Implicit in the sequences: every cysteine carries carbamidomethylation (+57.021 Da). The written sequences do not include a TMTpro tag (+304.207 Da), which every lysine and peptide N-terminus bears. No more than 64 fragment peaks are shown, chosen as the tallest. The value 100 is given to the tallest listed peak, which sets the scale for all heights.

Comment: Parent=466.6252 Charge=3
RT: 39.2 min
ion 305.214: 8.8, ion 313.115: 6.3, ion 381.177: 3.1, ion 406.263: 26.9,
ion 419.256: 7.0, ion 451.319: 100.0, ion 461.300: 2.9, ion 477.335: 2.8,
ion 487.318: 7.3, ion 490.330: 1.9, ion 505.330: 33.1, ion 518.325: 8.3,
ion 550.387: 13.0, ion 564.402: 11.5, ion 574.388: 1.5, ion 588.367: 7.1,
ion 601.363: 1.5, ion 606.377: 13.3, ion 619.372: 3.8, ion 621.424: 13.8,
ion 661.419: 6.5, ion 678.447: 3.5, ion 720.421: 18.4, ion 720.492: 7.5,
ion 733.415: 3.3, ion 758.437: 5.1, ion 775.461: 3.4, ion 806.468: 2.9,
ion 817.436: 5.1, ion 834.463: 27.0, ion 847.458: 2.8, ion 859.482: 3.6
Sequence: TVTNNLK, probability 0.99
Error: +0.2 ppm
Explained intensity: 76%
Taxon: Homo sapiens
Observed mass: 1396.854 Da
Order not fixed by the main ion series: none
Peaks accounted for: 305.214 is intact tag | 406.263 is b1 | 451.319 is y1 | 477.335 is a2 | 487.318 is b2-H2O | 505.330 is b2 | 564.402 is y2 | 588.367 is b3-H2O | 606.377 is b3 | 661.419 is y3-NH3 | 678.447 is y3 | 720.421 is b4 | 775.461 is y4-NH3 | 806.468 is a5 | 817.436 is b5-NH3 | 834.463 is b5

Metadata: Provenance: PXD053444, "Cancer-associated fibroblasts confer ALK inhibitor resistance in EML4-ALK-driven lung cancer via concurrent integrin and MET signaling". organism=Homo sapiens. Sample details: run type: fraction series; extract: whole proteome (no phospho-enrichment); tmt channels: vehicle (DMSO) or ALK inhibitor (AL1), monoculture or coculture with fibroblasts, 4 replicates each; fraction: 18. enzyme=trypsin. Acquired on Q Exactive.